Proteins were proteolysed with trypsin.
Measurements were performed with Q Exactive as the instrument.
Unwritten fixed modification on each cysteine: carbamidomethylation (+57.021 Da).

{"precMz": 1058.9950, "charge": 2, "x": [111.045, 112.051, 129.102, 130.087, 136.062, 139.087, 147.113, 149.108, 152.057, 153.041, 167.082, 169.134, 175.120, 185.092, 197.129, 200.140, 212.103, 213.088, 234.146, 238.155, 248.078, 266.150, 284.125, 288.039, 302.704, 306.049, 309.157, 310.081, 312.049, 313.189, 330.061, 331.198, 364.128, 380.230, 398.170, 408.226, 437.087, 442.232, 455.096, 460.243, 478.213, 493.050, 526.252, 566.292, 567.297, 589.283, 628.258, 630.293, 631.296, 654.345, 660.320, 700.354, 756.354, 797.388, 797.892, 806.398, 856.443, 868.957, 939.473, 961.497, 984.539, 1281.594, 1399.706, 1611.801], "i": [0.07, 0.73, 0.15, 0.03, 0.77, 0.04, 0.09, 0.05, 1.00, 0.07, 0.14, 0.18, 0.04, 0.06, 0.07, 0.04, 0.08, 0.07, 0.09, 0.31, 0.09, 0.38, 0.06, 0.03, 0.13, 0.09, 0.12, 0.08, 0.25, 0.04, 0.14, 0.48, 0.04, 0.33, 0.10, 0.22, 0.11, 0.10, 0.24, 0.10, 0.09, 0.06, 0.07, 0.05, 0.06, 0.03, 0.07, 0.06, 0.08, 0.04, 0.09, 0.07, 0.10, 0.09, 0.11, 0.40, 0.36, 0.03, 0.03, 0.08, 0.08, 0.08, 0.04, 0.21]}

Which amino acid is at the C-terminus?
The residue is lysine (K).

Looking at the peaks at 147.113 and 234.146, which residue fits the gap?
Spacing 87.033 -> serine (S), residue mass 87.032.

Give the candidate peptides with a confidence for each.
{"AAS[Phospho]PVPDANTEKPVAEEPSK": "firm, 99%"}

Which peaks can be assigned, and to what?
129.102 = y1-H2O, 130.087 = y1-NH3, 147.113 = y1, 212.103 = b3-H3PO4, 234.146 = y2, 284.125 = internal-PDA, 309.157 = b4-H3PO4, 310.081 = b3, 313.189 = y3-H2O, 331.198 = y3, 364.128 = internal-S[Phospho]PV, 398.170 = internal-PDAN, 408.226 = b5-H3PO4, 442.232 = y4-H2O, 460.243 = y4, 526.252 = internal-PVAEE, 589.283 = y5, 628.258 = internal-PDANTE, 660.320 = y6, 700.354 = y13²⁺, 797.388 = y15-H2O²⁺, 797.892 = y15-NH3²⁺, 806.398 = y15²⁺, 856.443 = y8, 984.539 = y9, 1399.706 = y13, 1611.801 = y15

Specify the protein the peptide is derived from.
histone deacetylase (hda-3, Q7SEB0), residues 613 to 632.

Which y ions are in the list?
y1, y2, y3, y4, y5, y6, y8, y9, y13 and y15.